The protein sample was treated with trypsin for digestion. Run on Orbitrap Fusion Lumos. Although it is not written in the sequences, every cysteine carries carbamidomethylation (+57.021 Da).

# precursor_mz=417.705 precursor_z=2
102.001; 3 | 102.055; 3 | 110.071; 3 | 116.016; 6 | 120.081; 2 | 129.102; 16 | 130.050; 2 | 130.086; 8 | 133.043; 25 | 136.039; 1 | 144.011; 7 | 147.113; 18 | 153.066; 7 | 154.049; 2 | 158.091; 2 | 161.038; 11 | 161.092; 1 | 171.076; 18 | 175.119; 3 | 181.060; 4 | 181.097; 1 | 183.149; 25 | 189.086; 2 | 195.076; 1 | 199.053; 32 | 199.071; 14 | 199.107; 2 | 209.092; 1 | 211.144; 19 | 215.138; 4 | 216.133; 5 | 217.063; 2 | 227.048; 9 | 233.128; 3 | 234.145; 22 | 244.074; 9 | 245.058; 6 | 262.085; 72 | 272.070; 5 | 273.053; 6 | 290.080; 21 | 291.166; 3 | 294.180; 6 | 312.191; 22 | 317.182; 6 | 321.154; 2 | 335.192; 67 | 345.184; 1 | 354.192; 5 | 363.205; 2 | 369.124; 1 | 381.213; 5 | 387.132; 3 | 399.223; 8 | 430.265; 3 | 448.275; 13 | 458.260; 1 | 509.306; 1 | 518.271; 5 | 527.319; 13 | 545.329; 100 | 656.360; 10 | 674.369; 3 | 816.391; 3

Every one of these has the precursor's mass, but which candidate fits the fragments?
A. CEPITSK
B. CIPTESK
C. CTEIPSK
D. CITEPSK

Answer: A (CEPITSK).

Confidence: high, 99%
Peak assignments:
102.055 imm E
129.102 y1-H2O
130.086 y1-NH3
133.043 a1
147.113 y1
161.092 int(TS-CO)
171.076 int(TS-H2O)
183.149 int(PI-CO)
189.086 int(TS)
211.144 int(PI)
215.138 int(IT)
216.133 y2-H2O
234.145 y2
262.085 a2
272.070 b2-H2O
290.080 b2
294.180 int(PIT-H2O)
312.191 int(PIT)
317.182 y3-H2O
335.192 y3
369.124 b3-H2O
387.132 b3
399.223 int(PITS)
430.265 y4-H2O
448.275 y4
527.319 y5-H2O
545.329 y5
656.360 y6-H2O
674.369 y6